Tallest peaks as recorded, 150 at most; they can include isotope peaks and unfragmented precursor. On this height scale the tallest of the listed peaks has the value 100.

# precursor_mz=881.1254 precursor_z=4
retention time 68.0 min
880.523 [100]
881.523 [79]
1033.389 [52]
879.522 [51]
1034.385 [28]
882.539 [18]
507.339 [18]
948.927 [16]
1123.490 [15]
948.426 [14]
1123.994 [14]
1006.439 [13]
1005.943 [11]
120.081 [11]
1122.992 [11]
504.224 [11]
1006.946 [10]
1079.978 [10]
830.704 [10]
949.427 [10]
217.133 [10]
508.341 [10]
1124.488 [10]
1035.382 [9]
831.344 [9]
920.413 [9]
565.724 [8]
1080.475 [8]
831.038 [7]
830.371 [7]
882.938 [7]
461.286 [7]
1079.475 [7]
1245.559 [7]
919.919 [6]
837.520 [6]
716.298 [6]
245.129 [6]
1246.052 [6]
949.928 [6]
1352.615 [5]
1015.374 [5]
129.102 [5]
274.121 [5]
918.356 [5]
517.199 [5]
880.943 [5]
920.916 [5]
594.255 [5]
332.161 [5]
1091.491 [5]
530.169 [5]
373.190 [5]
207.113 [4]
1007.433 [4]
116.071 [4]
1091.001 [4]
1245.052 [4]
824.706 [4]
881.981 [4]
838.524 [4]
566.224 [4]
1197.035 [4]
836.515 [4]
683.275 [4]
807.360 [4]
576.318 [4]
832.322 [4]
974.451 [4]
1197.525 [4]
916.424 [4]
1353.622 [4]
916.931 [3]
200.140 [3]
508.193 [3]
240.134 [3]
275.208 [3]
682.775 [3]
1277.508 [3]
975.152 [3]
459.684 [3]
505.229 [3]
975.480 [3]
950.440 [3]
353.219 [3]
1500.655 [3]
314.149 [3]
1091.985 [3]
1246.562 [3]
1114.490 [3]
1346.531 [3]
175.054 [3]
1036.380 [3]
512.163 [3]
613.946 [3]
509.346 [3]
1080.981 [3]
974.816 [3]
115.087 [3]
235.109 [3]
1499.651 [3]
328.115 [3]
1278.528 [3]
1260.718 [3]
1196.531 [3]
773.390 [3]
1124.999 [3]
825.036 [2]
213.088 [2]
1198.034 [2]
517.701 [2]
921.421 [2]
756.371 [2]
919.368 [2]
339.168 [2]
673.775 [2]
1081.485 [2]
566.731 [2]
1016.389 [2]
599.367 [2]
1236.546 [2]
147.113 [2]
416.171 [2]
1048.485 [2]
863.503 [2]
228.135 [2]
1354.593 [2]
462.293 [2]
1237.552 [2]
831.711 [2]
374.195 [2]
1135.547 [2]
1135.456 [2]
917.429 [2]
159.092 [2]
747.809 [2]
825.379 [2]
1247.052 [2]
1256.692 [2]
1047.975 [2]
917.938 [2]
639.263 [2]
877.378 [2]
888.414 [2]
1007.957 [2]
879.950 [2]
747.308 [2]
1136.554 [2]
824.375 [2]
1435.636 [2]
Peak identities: 147.113 [y1 +K], 275.208 [y2 +K], 461.286 [y3 +W], 576.318 [y4 +D], 1135.547 [y9], 1352.615 [y11 +GC(cam)], 1499.651 [y12 +M(ox)], 919.919 [y15^2 +PEI], 948.426 [y16^2 +G], 1005.943 [y17^2 +D], 1079.475 [y18^2 +F], 1122.992 [y19^2 +S], 1196.531 [y20^2 +F], 1245.052 [y21^2 +P], 830.371 [y21^3], 504.224 [b4], 716.298 [b6 +PD], 831.344 [b7 +D], 416.171 [b7^2], 918.356 [b8 +S], 459.684 [b8^2], 1033.389 [b9 +D], 517.199 [b9^2], 565.724 [b10^2 +P], 1277.508 [b11 +F], 639.263 [b11^2], 682.775 [b12^2 +S], 129.102 [y1-H2O], 916.424 [y16-CH4SO^2], 1114.490 [y19-NH3^2], 1236.546 [y21-NH3^2], 1015.374 [b9-H2O], 508.193 [b9-H2O^2], 1346.531 [b12-H2O], 673.775 [b12-H2O^2], 747.308 [b13-H2O^2], 747.809 [b13-NH3^2], 207.113 [int. FS-CO], 213.088 [int. PD], 217.133 [int. PF-CO], 235.109 [int. FS], 245.129 [int. PF], 314.149 [int. PFS-H2O], 328.115 [int. PDD], 332.161 [int. PFS], 594.255 [int. PFSFD], 120.081 [immonium F], 159.092 [immonium W], 462.293 [y3 M+1], 505.229 [b4 M+1], 517.701 [b9^2 M+1], 566.224 [b10^2 M+1], 683.275 [b12^2 M+1], 830.704 [y21^3 M+1], 831.038 [y21^3 M+2], 916.931 [y16-CH4SO^2 M+1], 917.429 [y16-CH4SO^2 M+2], 917.938 [y16-CH4SO^2 M+3], 920.413 [y15^2 M+1], 920.916 [y15^2 M+2], 921.421 [y15^2 M+3], 948.927 [y16^2 M+1], 949.427 [y16^2 M+2], 949.928 [y16^2 M+3], 1006.439 [y17^2 M+1], 1006.946 [y17^2 M+2], 1034.385 [b9 M+1], 1035.382 [b9 M+2], 1036.380 [b9 M+3], 1079.978 [y18^2 M+1], 1080.475 [y18^2 M+2], 1080.981 [y18^2 M+3], 1123.490 [y19^2 M+1], 1123.994 [y19^2 M+2], 1124.488 [y19^2 M+3], 1136.554 [y9 M+1], 1197.035 [y20^2 M+1], 1245.559 [y21^2 M+1], 1246.052 [y21^2 M+2], 1246.562 [y21^2 M+3], 1353.622 [y11 M+1], 1500.655 [y12 M+1]
Shortlist:
1. MRSEPDDSDPFSFDGPEIM(ox)GC(cam)TGC(cam)QIDWKK, probability 99%
PTMs: oxidation on M19, carbamidomethylation on C21 and carbamidomethylation on C24
Monoisotopic mass: 3520.4680 Da
Explained intensity: 53%
Protein match: Nucleosome assembly protein 1-like 1 (NAP1L1, P55209)
Taxon: Homo sapiens
Neutral mass: 3520.472 Da

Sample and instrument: The sample material stems from Homo sapiens. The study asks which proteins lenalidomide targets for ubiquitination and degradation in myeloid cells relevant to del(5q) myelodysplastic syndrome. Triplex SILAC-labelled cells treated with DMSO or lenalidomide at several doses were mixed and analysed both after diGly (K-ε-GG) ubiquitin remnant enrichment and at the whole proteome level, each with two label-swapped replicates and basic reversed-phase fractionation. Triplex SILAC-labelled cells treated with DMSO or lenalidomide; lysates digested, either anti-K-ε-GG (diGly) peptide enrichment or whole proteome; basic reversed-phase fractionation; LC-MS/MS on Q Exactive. Sample details: extract: whole proteome; method: triplex SILAC (light/medium/heavy), basic reversed-phase fractionation, Q Exactive; silac mix: light DMSO, medium lenalidomide 1 uM, heavy lenalidomide 10 uM; fraction: 06. Peptides were produced with trypsin as the protease. Precursors were fragmented using HCD.